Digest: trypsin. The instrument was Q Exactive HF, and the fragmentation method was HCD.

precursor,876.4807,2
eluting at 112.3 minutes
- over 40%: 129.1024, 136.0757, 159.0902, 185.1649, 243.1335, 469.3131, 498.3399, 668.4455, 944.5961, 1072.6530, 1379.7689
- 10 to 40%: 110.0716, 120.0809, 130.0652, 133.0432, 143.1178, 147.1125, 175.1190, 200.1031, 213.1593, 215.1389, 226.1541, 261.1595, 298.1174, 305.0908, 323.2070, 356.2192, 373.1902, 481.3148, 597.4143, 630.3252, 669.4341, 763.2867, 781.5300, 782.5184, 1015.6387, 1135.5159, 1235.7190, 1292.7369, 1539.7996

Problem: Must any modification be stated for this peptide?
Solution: Affirmative: carbamidomethylation on C3.

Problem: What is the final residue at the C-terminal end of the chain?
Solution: R, arginine.

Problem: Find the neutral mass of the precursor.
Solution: Using (m/z − 1.00728) × 2, the mass is 1750.947 Da.

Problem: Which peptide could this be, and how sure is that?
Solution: IVC(cam)SGYGAYIAVPLLR
Assignment confidence: 0.99

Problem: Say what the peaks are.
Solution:
498.3399 → y4+
1072.6530 → y10+
944.5961 → y8+
136.0757 → immonium Y
668.4455 → y6+
185.1649 → a2+
1379.7689 → y13+
133.0432 → immonium C(cam)
781.5300 → y7+
175.1190 → y1+
1292.7369 → y12+
213.1593 → b2+
305.0908 → internal-C(cam)SG
597.4143 → y5+
1235.7190 → y11+
1015.6387 → y9+
1539.7996 → y14+
373.1902 → b3+
481.3148 → y4-NH3+

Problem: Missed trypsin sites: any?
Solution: Missed cleavages: none.

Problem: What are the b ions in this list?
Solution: b2 and b3.